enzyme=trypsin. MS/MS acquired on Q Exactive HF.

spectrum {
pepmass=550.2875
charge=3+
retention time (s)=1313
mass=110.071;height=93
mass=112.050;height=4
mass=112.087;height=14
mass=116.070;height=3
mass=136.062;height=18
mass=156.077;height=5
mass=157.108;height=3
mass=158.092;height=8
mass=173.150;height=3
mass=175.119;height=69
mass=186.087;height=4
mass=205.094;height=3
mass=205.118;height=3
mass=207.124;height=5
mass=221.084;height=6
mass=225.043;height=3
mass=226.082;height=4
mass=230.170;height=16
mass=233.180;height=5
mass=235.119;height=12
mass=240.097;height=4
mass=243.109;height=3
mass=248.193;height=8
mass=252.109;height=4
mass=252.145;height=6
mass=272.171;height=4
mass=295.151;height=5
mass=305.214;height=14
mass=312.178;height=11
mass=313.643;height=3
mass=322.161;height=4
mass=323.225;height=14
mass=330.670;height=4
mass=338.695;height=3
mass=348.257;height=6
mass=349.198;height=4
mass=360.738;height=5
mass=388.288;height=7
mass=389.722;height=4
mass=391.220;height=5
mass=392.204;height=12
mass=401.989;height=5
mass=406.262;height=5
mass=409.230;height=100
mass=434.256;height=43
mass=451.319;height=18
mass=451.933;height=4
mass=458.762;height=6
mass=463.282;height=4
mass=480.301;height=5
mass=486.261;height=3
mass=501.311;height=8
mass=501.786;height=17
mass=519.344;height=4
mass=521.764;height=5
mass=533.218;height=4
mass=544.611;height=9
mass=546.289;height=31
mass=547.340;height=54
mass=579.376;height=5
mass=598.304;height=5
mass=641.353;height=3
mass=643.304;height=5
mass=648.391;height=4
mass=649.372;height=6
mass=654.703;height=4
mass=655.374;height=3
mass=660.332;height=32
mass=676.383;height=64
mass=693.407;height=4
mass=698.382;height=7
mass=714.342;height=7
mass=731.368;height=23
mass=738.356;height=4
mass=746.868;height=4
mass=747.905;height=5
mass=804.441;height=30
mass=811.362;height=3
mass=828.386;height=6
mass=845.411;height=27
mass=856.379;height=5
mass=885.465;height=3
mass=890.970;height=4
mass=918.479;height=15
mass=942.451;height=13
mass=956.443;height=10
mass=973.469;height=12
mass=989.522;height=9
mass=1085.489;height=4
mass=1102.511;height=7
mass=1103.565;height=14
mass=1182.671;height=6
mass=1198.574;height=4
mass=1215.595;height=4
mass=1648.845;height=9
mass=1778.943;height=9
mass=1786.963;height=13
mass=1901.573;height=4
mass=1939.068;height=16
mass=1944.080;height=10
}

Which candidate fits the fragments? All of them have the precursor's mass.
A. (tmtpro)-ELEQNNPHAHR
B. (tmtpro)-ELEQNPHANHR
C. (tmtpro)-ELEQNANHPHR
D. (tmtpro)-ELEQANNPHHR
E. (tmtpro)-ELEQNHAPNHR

Chosen: C ((tmtpro)-ELEQNANHPHR). How many b and y ions match? 12 for A, 12 for B, 19 for C, 15 for D and 12 for E.

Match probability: 0.99
Assignments:
  175.119 y1
  312.178 y2
  409.230 y3
  205.118 y3^2
  546.289 y4
  660.332 y5
  330.670 y5^2
  731.368 y6
  845.411 y7
  973.469 y8
  1102.511 y9
  1215.595 y10
  434.256 b1
  547.340 b2
  676.383 b3
  804.441 b4
  918.479 b5
  989.522 b6
  1103.565 b7
  157.108 y1-H2O
  158.092 y1-NH3
  295.151 y2-NH3
  391.220 y3-H2O
  392.204 y3-NH3
  643.304 y5-NH3
  714.342 y6-NH3
  828.386 y7-NH3
  956.443 y8-NH3
  1085.489 y9-NH3
  1198.574 y10-NH3
  406.262 a1
  519.344 a2
  648.391 a3
  544.611 precursor-NH3^3
  1648.845 precursor
  186.087 int. NA
  207.124 int. HP-CO
  235.119 int. HP
  243.109 int. QN
  252.109 int. NH
  110.071 Imm-H
  112.087 Imm-R-NH3
  305.214 intact tag